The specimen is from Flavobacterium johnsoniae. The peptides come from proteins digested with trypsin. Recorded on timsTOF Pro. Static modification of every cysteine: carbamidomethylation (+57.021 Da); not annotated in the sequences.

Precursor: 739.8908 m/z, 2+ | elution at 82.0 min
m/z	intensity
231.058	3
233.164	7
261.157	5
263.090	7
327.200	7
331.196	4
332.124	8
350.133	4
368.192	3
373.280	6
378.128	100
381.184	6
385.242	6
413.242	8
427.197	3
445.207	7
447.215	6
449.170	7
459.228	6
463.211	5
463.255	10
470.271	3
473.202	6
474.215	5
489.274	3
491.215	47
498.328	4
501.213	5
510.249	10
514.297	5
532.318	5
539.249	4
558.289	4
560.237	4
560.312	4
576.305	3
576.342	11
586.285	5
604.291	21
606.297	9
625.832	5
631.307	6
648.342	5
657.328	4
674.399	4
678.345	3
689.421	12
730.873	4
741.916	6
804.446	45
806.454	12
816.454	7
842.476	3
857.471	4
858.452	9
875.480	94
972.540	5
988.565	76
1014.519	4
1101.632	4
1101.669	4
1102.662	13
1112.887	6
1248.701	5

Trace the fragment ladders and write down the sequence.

The precursor at m/z 739.8908, charge 2+, has a neutral mass of 1477.767 Da.

y ions, from the C-terminus, starting at water plus a proton (19.018):
y(n) 463.255: +444.237 = an open gap
y(n) 576.342: +113.087 = L/I
y(n) 689.421: +113.079 = L/I
y(n) 804.446: +115.025 = D
y(n) 875.480: +71.034 = A
y(n) 988.565: +113.085 = L/I
y(n) 1101.669: +113.104 = L/I
Delta (MH+ - last y): 377.11 = an open gap

b fragments, read from the N-terminus, starting with one proton (1.007):
b2 231.058: +230.051 = a mass that would fit D + D
b3 378.128: +147.070 = F
b4 491.215: +113.087 = L/I
b5 604.291: +113.076 = L/I

That gives [230.051]FLLADLL[444.237]; these steps do not settle the rest. L is written for L/I.

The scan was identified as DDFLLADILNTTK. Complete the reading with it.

Gap 230.051 -> DD (230.054)
Gap 444.237 -> NTTK (444.233)
The whole peptide comes to 1477.766 Da, against 1477.767 measured.

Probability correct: 0.99
Assignments:
b3: 378.128
y8: 875.480
y9: 988.565
b4: 491.215
y7: 804.446
b5: 604.291
y6: 689.421
y5: 576.342
y4: 463.255
y8-NH3: 858.452
int. FL-CO: 233.164
b4-H2O: 473.202
b5-H2O: 586.285
int. FL: 261.157
y11: 1248.701
precursor-H2O(2+): 730.873
y10: 1101.669
y3-H2O: 331.196
a3: 350.133
b6-H2O: 657.328
y8-H2O: 857.471
a5: 576.305
b2: 231.058